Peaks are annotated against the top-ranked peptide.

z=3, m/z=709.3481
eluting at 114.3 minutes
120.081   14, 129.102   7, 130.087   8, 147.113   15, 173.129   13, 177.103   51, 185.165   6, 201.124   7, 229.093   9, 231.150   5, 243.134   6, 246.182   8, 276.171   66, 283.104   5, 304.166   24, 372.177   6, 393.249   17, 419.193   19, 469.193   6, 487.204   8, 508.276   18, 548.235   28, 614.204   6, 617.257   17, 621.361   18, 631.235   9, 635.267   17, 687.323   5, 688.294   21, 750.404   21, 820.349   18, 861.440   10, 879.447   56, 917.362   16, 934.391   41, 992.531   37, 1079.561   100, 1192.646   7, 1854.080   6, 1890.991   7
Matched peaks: 147.113 -> y1, 246.182 -> y2, 393.249 -> y3, 508.276 -> y4, 621.361 -> y5, 750.404 -> y6, 879.447 -> y7, 992.531 -> y8, 1079.561 -> y9, 1192.646 -> y10, 304.166 -> b2, 419.193 -> b3, 548.235 -> b4, 635.267 -> b5, 820.349 -> b7, 934.391 -> b8, 129.102 -> y1-H2O, 130.087 -> y1-NH3, 861.440 -> y7-H2O, 617.257 -> b5-H2O, 688.294 -> b6-H2O, 917.362 -> b8-NH3, 177.103 -> a1, 276.171 -> a2, 173.129 -> int(LS-CO), 201.124 -> int(LS), 229.093 -> int(NN), 243.134 -> int(IE), 372.177 -> int(IEE), 487.204 -> int(EELD), 120.081 -> immonium F
Top hit: [Carbamidomethyl]-FVDESANNLSIEELDFVK (prob. 70%)

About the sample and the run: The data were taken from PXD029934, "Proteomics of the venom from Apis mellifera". The sample analysed here came from Apis mellifera. Recorded for this sample: material: crude venom. Proteolysis: trypsin. Run on Q Exactive HF-X.